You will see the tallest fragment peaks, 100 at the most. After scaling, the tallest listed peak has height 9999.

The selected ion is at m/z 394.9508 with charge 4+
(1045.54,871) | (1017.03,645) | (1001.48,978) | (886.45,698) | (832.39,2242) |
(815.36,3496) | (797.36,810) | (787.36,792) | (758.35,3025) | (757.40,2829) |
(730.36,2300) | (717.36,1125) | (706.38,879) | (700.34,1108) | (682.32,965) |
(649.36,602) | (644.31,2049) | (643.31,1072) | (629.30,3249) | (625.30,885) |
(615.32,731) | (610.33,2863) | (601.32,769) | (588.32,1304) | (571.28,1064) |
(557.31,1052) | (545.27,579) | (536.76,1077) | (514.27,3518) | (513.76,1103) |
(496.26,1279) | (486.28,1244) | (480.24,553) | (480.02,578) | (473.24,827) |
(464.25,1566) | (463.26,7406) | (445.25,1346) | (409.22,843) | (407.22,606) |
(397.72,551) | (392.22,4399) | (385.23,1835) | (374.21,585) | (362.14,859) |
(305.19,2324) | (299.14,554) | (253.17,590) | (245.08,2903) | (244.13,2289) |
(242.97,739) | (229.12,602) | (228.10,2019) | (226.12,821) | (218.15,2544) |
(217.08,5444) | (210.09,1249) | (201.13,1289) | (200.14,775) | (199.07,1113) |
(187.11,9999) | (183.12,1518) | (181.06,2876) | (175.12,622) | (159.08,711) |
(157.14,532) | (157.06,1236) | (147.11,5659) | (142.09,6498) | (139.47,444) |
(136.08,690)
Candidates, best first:
- LDELRDEGK[Carboxymethyl]ASSAK | more likely than not
Peak labels:
y1	147.11
y2-18	200.14
a2	201.13
y2	218.15
b2	229.12
y3	305.19
y4-18	374.21
internal LRD	385.23
y4	392.22
y11^3	407.22
y8-18^2	409.22
y5-18	445.25
y5	463.26
internal DELR	514.27
y10-17^2	545.27
y11-18^2	601.32
y11^2	610.33
y6	649.36
y7	706.38

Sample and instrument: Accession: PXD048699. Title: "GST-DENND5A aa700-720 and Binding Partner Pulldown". The sample derives from Rattus norvegicus. The protein sample was treated with trypsin for digestion. The instrument used was Orbitrap Fusion.